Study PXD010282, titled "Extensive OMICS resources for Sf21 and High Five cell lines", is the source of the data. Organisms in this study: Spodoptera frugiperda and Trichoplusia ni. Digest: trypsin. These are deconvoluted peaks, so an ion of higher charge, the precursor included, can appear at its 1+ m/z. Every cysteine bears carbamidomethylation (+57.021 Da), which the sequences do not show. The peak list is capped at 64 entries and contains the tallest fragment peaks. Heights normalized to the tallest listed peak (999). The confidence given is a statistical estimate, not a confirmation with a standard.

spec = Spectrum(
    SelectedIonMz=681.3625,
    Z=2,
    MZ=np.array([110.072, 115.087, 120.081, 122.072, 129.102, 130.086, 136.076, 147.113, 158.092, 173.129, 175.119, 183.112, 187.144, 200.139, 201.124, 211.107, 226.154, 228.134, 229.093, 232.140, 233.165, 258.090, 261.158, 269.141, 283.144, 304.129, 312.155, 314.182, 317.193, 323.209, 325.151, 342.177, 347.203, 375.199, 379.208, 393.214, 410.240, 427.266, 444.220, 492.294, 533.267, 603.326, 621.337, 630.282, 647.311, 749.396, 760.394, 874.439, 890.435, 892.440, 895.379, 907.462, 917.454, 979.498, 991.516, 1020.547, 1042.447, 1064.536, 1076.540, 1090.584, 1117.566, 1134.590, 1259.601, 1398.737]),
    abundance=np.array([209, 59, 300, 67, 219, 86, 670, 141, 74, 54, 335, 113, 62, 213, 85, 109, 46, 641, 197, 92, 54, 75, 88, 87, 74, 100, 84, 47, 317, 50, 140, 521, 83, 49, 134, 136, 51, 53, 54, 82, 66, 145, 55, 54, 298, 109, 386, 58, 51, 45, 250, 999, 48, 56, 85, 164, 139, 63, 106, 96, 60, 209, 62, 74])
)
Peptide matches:
1. INNIFINTDAAR (0.50)
2. LNNIFINTDAAR (0.50)
These differ only by I and L, which have the same mass.
Observed mass: 1360.710 Da
Fragment matches for the leading candidate: F immonium (120.08), y1-NH3 (158.09), y1 (175.12), a2 (200.14), b2-NH3 (211.11), b2 (228.13), internal NN (229.09), internal IF-CO (233.17), internal IF (261.16), a3 (314.18), y3 (317.19), b3-NH3 (325.15), b3 (342.18), y5 (533.27), y6-NH3 (630.28), y6 (647.31), y7 (760.39), y8-NH3 (890.44), y8 (907.46), y9 (1020.55), y10-NH3 (1117.57), y10 (1134.59)